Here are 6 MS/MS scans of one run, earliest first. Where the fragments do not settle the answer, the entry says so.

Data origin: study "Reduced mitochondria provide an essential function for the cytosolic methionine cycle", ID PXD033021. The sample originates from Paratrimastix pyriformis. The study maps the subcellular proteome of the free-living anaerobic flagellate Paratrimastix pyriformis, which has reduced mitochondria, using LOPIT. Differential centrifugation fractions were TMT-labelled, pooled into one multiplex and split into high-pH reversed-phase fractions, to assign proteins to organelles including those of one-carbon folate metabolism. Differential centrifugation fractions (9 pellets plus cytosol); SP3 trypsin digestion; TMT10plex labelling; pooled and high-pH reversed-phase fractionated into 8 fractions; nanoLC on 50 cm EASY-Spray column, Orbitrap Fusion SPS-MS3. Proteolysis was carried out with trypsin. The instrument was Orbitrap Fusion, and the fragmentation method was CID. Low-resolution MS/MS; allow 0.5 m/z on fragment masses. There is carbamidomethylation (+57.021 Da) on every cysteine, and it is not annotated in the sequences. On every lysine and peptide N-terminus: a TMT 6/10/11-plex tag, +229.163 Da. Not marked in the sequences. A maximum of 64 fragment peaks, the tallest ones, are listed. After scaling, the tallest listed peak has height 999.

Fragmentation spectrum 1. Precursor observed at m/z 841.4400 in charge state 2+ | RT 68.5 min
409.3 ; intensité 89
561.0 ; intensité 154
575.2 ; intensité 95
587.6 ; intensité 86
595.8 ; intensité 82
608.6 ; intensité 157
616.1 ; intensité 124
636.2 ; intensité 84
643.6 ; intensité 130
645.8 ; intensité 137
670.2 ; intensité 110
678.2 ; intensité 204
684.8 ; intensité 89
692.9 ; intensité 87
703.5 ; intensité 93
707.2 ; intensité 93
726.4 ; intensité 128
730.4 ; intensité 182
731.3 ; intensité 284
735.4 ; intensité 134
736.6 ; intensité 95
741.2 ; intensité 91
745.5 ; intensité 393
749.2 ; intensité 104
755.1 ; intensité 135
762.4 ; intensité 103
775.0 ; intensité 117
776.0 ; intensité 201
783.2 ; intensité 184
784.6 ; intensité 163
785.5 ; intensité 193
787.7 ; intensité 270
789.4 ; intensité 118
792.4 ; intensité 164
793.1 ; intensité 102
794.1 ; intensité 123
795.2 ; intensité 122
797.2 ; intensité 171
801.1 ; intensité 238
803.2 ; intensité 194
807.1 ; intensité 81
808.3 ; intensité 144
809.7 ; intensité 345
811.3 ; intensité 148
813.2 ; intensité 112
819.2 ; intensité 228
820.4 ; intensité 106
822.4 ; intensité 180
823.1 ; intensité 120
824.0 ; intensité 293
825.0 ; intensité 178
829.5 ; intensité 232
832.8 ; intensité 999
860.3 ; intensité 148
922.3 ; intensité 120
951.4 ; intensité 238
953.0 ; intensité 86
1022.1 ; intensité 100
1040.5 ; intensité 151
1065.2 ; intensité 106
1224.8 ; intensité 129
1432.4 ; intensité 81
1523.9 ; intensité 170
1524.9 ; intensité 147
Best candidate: Q(deam)VTTAEGEEMK 90%
Elemental formula: C65[13C]8H122N14[15N]2O26S; Backbone bonds with an ion: 3 of 10; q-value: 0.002; From protein: Rho-related protein racB (PAPYR_7074, A0ABQ8UFD9); Protein positions: 126-136
What each peak is:
409.3 ; intensité 89 "?"
561.0 ; intensité 154 "?"
575.2 ; intensité 95 "?"
587.6 ; intensité 86 "?"
595.8 ; intensité 82 "?"
608.6 ; intensité 157 "?"
616.1 ; intensité 124 "?"
636.2 ; intensité 84 "y3"
643.6 ; intensité 130 "?"
645.8 ; intensité 137 "?"
670.2 ; intensité 110 "?"
678.2 ; intensité 204 "?"
684.8 ; intensité 89 "?"
692.9 ; intensité 87 "?"
703.5 ; intensité 93 "?"
707.2 ; intensité 93 "?"
726.4 ; intensité 128 "?"
730.4 ; intensité 182 "?"
731.3 ; intensité 284 "b5"
735.4 ; intensité 134 "?"
736.6 ; intensité 95 "?"
741.2 ; intensité 91 "?"
745.5 ; intensité 393 "?"
749.2 ; intensité 104 "?"
755.1 ; intensité 135 "?"
762.4 ; intensité 103 "?"
775.0 ; intensité 117 "?"
776.0 ; intensité 201 "?"
783.2 ; intensité 184 "?"
784.6 ; intensité 163 "?"
785.5 ; intensité 193 "?"
787.7 ; intensité 270 "?"
789.4 ; intensité 118 "?"
792.4 ; intensité 164 "?"
793.1 ; intensité 102 "?"
794.1 ; intensité 123 "?"
795.2 ; intensité 122 "?"
797.2 ; intensité 171 "?"
801.1 ; intensité 238 "?"
803.2 ; intensité 194 "?"
807.1 ; intensité 81 "?"
808.3 ; intensité 144 "?"
809.7 ; intensité 345 "?"
811.3 ; intensité 148 "?"
813.2 ; intensité 112 "?"
819.2 ; intensité 228 "?"
820.4 ; intensité 106 "?"
822.4 ; intensité 180 "y5"
823.1 ; intensité 120 "?"
824.0 ; intensité 293 "?"
825.0 ; intensité 178 "?"
829.5 ; intensité 232 "?"
832.8 ; intensité 999 "precursor-H2O^2+"
860.3 ; intensité 148 "b6"
922.3 ; intensité 120 "?"
951.4 ; intensité 238 "y6"
953.0 ; intensité 86 "?"
1022.1 ; intensité 100 "?"
1040.5 ; intensité 151 "?"
1065.2 ; intensité 106 "?"
1224.8 ; intensité 129 "?"
1432.4 ; intensité 81 "?"
1523.9 ; intensité 170 "?"
1524.9 ; intensité 147 "?"

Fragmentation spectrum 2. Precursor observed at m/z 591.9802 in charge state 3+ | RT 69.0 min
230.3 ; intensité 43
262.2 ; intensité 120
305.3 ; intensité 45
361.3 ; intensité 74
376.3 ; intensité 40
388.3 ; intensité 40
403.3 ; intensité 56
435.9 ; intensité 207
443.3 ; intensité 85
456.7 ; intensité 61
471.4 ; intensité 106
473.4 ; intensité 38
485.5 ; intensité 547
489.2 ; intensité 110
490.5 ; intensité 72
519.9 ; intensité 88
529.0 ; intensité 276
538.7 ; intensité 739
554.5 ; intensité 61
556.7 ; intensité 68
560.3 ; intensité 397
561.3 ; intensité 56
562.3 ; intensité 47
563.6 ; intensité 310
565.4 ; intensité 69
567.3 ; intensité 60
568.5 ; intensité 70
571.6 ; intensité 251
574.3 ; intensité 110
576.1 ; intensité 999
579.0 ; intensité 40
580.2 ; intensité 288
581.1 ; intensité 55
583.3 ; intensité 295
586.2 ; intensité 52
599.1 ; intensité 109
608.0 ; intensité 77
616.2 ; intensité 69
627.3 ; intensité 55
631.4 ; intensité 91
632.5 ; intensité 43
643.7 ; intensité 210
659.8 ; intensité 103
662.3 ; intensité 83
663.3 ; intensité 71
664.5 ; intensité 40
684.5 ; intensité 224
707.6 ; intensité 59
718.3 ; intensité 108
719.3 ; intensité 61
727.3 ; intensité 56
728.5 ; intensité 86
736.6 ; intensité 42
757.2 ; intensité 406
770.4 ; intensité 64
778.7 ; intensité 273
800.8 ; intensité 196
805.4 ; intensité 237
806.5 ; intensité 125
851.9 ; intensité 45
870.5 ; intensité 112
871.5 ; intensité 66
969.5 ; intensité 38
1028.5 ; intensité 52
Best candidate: VNPSQDVSSAAQVSR 90%
Elemental formula: C70[13C]4H125N22[15N]O27; Backbone bonds with an ion: 11 of 14; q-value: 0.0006; From protein: Uncharacterized protein (PAPYR_5337, A0ABQ8UHU9); Protein positions: 10-24
What each peak is:
230.3 ; intensité 43 "?"
262.2 ; intensité 120 "y2"
305.3 ; intensité 45 "?"
361.3 ; intensité 74 "y3"
376.3 ; intensité 40 "?"
388.3 ; intensité 40 "?"
403.3 ; intensité 56 "y8^2+"
435.9 ; intensité 207 "b6^2+"
443.3 ; intensité 85 "b2"
456.7 ; intensité 61 "?"
471.4 ; intensité 106 "?"
473.4 ; intensité 38 "?"
485.5 ; intensité 547 "b7^2+"
489.2 ; intensité 110 "y4"
490.5 ; intensité 72 "?"
519.9 ; intensité 88 "b8-H2O^2+"
529.0 ; intensité 276 "b8^2+"
538.7 ; intensité 739 "?"
554.5 ; intensité 61 "?"
556.7 ; intensité 68 "?"
560.3 ; intensité 397 "y5"
561.3 ; intensité 56 "y5 M+1"
562.3 ; intensité 47 "?"
563.6 ; intensité 310 "b9-H2O^2+"
565.4 ; intensité 69 "?"
567.3 ; intensité 60 "?"
568.5 ; intensité 70 "?"
571.6 ; intensité 251 "?"
574.3 ; intensité 110 "y11^2+"
576.1 ; intensité 999 "?"
579.0 ; intensité 40 "?"
580.2 ; intensité 288 "?"
581.1 ; intensité 55 "?"
583.3 ; intensité 295 "?"
586.2 ; intensité 52 "?"
599.1 ; intensité 109 "b10-H2O^2+"
608.0 ; intensité 77 "b10^2+"
616.2 ; intensité 69 "?"
627.3 ; intensité 55 "b4"
631.4 ; intensité 91 "y6"
632.5 ; intensité 43 "y6 M+1"
643.7 ; intensité 210 "b11^2+"
659.8 ; intensité 103 "?"
662.3 ; intensité 83 "?"
663.3 ; intensité 71 "?"
664.5 ; intensité 40 "?"
684.5 ; intensité 224 "?"
707.6 ; intensité 59 "b12^2+"
718.3 ; intensité 108 "y7"
719.3 ; intensité 61 "y7 M+1"
727.3 ; intensité 56 "?"
728.5 ; intensité 86 "?"
736.6 ; intensité 42 "?"
757.2 ; intensité 406 "b13^2+"
770.4 ; intensité 64 "?"
778.7 ; intensité 273 "?"
800.8 ; intensité 196 "b14^2+"
805.4 ; intensité 237 "y8"
806.5 ; intensité 125 "y8 M+1"
851.9 ; intensité 45 "?"
870.5 ; intensité 112 "b6"
871.5 ; intensité 66 "b6 M+1"
969.5 ; intensité 38 "b7"
1028.5 ; intensité 52 "?"

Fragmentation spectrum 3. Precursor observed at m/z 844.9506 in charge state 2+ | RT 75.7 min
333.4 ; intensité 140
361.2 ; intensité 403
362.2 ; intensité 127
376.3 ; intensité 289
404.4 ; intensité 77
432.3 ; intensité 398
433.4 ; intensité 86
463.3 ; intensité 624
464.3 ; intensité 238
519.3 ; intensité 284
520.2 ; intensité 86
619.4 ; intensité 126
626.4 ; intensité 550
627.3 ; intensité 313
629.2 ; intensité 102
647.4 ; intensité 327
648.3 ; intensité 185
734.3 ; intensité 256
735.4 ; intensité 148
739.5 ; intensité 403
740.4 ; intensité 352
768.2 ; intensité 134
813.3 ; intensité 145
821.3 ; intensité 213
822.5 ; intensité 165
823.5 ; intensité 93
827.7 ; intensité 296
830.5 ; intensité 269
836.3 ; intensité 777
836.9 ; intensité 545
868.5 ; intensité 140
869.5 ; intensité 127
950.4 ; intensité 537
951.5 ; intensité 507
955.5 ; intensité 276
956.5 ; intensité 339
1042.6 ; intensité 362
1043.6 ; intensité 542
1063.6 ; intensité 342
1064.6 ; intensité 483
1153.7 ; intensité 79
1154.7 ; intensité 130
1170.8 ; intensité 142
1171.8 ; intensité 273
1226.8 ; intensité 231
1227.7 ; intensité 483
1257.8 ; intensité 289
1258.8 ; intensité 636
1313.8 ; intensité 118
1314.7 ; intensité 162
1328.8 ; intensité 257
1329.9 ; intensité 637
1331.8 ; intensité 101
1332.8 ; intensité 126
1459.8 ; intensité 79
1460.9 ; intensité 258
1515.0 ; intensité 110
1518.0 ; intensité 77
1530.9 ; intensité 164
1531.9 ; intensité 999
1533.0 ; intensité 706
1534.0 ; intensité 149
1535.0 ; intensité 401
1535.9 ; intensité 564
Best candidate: MASQSSQ(deam)LYSK 99%
Elemental formula: C67[13C]8H123N15[15N]2O24S; Backbone bonds with an ion: 10 of 10; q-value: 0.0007; From protein: NAD(P) transhydrogenase, mitochondrial (PAPYR_8461, B0F474); Protein positions: 860-870
What each peak is:
333.4 ; intensité 140 "a1"
361.2 ; intensité 403 "b1"
362.2 ; intensité 127 "b1 M+1"
376.3 ; intensité 289 "y1"
404.4 ; intensité 77 "a2"
432.3 ; intensité 398 "b2"
433.4 ; intensité 86 "b2 M+1"
463.3 ; intensité 624 "y2"
464.3 ; intensité 238 "y2 M+1"
519.3 ; intensité 284 "b3"
520.2 ; intensité 86 "b3 M+1"
619.4 ; intensité 126 "a4"
626.4 ; intensité 550 "y3"
627.3 ; intensité 313 "?"
629.2 ; intensité 102 "b4-H2O or y9^2+"
647.4 ; intensité 327 "b4"
648.3 ; intensité 185 "?"
734.3 ; intensité 256 "b5"
735.4 ; intensité 148 "b5 M+1"
739.5 ; intensité 403 "y4"
740.4 ; intensité 352 "?"
768.2 ; intensité 134 "?"
813.3 ; intensité 145 "?"
821.3 ; intensité 213 "b6"
822.5 ; intensité 165 "?"
823.5 ; intensité 93 "?"
827.7 ; intensité 296 "?"
830.5 ; intensité 269 "?"
836.3 ; intensité 777 "precursor-H2O^2+"
836.9 ; intensité 545 "?"
868.5 ; intensité 140 "y5"
869.5 ; intensité 127 "?"
950.4 ; intensité 537 "b7"
951.5 ; intensité 507 "?"
955.5 ; intensité 276 "y6"
956.5 ; intensité 339 "?"
1042.6 ; intensité 362 "y7"
1043.6 ; intensité 542 "?"
1063.6 ; intensité 342 "b8"
1064.6 ; intensité 483 "?"
1153.7 ; intensité 79 "y8-NH3"
1154.7 ; intensité 130 "?"
1170.8 ; intensité 142 "y8"
1171.8 ; intensité 273 "?"
1226.8 ; intensité 231 "b9"
1227.7 ; intensité 483 "?"
1257.8 ; intensité 289 "y9"
1258.8 ; intensité 636 "?"
1313.8 ; intensité 118 "b10"
1314.7 ; intensité 162 "?"
1328.8 ; intensité 257 "y10"
1329.9 ; intensité 637 "?"
1331.8 ; intensité 101 "?"
1332.8 ; intensité 126 "?"
1459.8 ; intensité 79 "?"
1460.9 ; intensité 258 "?"
1515.0 ; intensité 110 "?"
1518.0 ; intensité 77 "?"
1530.9 ; intensité 164 "?"
1531.9 ; intensité 999 "?"
1533.0 ; intensité 706 "?"
1534.0 ; intensité 149 "?"
1535.0 ; intensité 401 "?"
1535.9 ; intensité 564 "?"

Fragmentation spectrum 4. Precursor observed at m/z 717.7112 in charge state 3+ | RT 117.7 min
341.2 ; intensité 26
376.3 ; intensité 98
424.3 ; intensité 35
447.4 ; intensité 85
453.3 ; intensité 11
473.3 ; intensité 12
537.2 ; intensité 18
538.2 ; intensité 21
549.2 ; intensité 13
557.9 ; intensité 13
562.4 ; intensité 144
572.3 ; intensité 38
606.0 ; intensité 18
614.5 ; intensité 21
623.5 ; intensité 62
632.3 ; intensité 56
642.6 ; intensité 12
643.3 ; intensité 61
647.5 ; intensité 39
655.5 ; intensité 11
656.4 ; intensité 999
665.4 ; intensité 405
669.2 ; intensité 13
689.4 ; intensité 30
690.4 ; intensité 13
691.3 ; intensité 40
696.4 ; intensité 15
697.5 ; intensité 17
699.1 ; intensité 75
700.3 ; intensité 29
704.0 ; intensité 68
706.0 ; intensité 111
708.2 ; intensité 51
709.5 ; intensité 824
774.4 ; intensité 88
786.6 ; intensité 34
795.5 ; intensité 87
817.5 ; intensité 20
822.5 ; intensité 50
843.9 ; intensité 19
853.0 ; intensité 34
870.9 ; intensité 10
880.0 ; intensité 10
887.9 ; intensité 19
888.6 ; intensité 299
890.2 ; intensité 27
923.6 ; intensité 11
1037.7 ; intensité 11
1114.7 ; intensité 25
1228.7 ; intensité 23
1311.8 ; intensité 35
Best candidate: N(deam)QVAMNPENTIFDAK 55%; else NQ(deam)VAMNPENTIFDAK 40%
Positional isomers that this scan does not fully resolve.
What each peak is for the first candidate:
341.2 ; intensité 26 "?"
376.3 ; intensité 98 "y1"
424.3 ; intensité 35 "?"
447.4 ; intensité 85 "y2"
453.3 ; intensité 11 "?"
473.3 ; intensité 12 "?"
537.2 ; intensité 18 "?"
538.2 ; intensité 21 "?"
549.2 ; intensité 13 "?"
557.9 ; intensité 13 "?"
562.4 ; intensité 144 "y3"
572.3 ; intensité 38 "b3"
606.0 ; intensité 18 "?"
614.5 ; intensité 21 "?"
623.5 ; intensité 62 "y9-H2O^2+"
632.3 ; intensité 56 "y9^2+"
642.6 ; intensité 12 "?"
643.3 ; intensité 61 "b4"
647.5 ; intensité 39 "?"
655.5 ; intensité 11 "?"
656.4 ; intensité 999 "b10-H2O^2+"
665.4 ; intensité 405 "b10^2+"
669.2 ; intensité 13 "?"
689.4 ; intensité 30 "y10^2+"
690.4 ; intensité 13 "?"
691.3 ; intensité 40 "y4-H2O"
696.4 ; intensité 15 "?"
697.5 ; intensité 17 "?"
699.1 ; intensité 75 "?"
700.3 ; intensité 29 "?"
704.0 ; intensité 68 "?"
706.0 ; intensité 111 "?"
708.2 ; intensité 51 "?"
709.5 ; intensité 824 "y4"
774.4 ; intensité 88 "b5"
786.6 ; intensité 34 "b12-H2O^2+"
795.5 ; intensité 87 "b12^2+"
817.5 ; intensité 20 "?"
822.5 ; intensité 50 "y5"
843.9 ; intensité 19 "?"
853.0 ; intensité 34 "b13^2+"
870.9 ; intensité 10 "?"
880.0 ; intensité 10 "?"
887.9 ; intensité 19 "?"
888.6 ; intensité 299 "b14^2+ or b6"
890.2 ; intensité 27 "?"
923.6 ; intensité 11 "?"
1037.7 ; intensité 11 "y7"
1114.7 ; intensité 25 "b8"
1228.7 ; intensité 23 "b9"
1311.8 ; intensité 35 "b10-H2O"

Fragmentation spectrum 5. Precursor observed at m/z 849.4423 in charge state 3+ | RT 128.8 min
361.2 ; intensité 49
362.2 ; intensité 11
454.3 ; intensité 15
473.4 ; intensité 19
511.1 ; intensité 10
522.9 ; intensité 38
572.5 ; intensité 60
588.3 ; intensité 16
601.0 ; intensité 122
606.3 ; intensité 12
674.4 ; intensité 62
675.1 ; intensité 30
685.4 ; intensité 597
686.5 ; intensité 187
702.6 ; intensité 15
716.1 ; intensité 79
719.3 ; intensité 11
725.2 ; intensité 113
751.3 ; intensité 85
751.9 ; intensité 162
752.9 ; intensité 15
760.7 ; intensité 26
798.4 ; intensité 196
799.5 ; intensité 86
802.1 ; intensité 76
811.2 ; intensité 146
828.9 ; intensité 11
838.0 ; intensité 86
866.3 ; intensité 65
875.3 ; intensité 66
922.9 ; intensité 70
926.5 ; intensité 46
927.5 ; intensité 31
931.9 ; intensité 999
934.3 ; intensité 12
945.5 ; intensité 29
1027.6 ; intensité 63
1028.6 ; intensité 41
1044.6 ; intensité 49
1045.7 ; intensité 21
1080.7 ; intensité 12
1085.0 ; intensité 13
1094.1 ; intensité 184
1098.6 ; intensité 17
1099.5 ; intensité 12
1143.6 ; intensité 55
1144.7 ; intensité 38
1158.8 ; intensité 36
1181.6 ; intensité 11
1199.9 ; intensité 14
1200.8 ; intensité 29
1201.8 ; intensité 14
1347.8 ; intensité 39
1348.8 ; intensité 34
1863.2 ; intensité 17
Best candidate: Q(-nh3)SPQYEVVGFTATQIPNIEGR 35%; else QSPQ(-nh3)YEVVGFTATQIPNIEGR 35%
Positional isomers that this scan does not fully resolve.
What each peak is for the first candidate:
361.2 ; intensité 49 "y3"
362.2 ; intensité 11 "y3 M+1"
454.3 ; intensité 15 "?"
473.4 ; intensité 19 "?"
511.1 ; intensité 10 "?"
522.9 ; intensité 38 "b7^2+"
572.5 ; intensité 60 "b8^2+"
588.3 ; intensité 16 "?"
601.0 ; intensité 122 "?"
606.3 ; intensité 12 "?"
674.4 ; intensité 62 "?"
675.1 ; intensité 30 "?"
685.4 ; intensité 597 "y6"
686.5 ; intensité 187 "y6 M+1"
702.6 ; intensité 15 "?"
716.1 ; intensité 79 "b11-H2O^2+"
719.3 ; intensité 11 "?"
725.2 ; intensité 113 "b11^2+"
751.3 ; intensité 85 "?"
751.9 ; intensité 162 "y14^2+"
752.9 ; intensité 15 "?"
760.7 ; intensité 26 "b12^2+"
798.4 ; intensité 196 "y7 or b5-H2O"
799.5 ; intensité 86 "?"
802.1 ; intensité 76 "?"
811.2 ; intensité 146 "b13^2+"
828.9 ; intensité 11 "?"
838.0 ; intensité 86 "?"
866.3 ; intensité 65 "?"
875.3 ; intensité 66 "?"
922.9 ; intensité 70 "?"
926.5 ; intensité 46 "y8"
927.5 ; intensité 31 "?"
931.9 ; intensité 999 "b15^2+"
934.3 ; intensité 12 "?"
945.5 ; intensité 29 "b6"
1027.6 ; intensité 63 "y9"
1028.6 ; intensité 41 "y9 M+1"
1044.6 ; intensité 49 "b7"
1045.7 ; intensité 21 "b7 M+1"
1080.7 ; intensité 12 "?"
1085.0 ; intensité 13 "?"
1094.1 ; intensité 184 "?"
1098.6 ; intensité 17 "y10"
1099.5 ; intensité 12 "y10 M+1"
1143.6 ; intensité 55 "b8"
1144.7 ; intensité 38 "b8 M+1"
1158.8 ; intensité 36 "?"
1181.6 ; intensité 11 "?"
1199.9 ; intensité 14 "?"
1200.8 ; intensité 29 "b9"
1201.8 ; intensité 14 "b9 M+1"
1347.8 ; intensité 39 "b10"
1348.8 ; intensité 34 "b10 M+1"
1863.2 ; intensité 17 "?"

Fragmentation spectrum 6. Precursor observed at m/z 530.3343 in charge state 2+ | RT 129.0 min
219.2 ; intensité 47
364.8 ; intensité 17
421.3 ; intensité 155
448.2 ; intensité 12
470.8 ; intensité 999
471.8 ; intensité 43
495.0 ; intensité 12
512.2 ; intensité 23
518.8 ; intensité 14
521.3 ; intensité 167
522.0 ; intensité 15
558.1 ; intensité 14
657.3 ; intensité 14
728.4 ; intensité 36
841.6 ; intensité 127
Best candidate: TNIVALVT 99%
Elemental formula: C45[13C]4H87N10[15N]O14; Backbone bonds with an ion: 2 of 7; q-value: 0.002; From protein: Uncharacterized protein (PAPYR_5575, A0ABQ8UHA3); Protein positions: 461-468
What each peak is:
219.2 ; intensité 47 "y2"
364.8 ; intensité 17 "?"
421.3 ; intensité 155 "?"
448.2 ; intensité 12 "?"
470.8 ; intensité 999 "?"
471.8 ; intensité 43 "?"
495.0 ; intensité 12 "?"
512.2 ; intensité 23 "?"
518.8 ; intensité 14 "?"
521.3 ; intensité 167 "precursor-H2O^2+"
522.0 ; intensité 15 "?"
558.1 ; intensité 14 "?"
657.3 ; intensité 14 "?"
728.4 ; intensité 36 "b5"
841.6 ; intensité 127 "b6"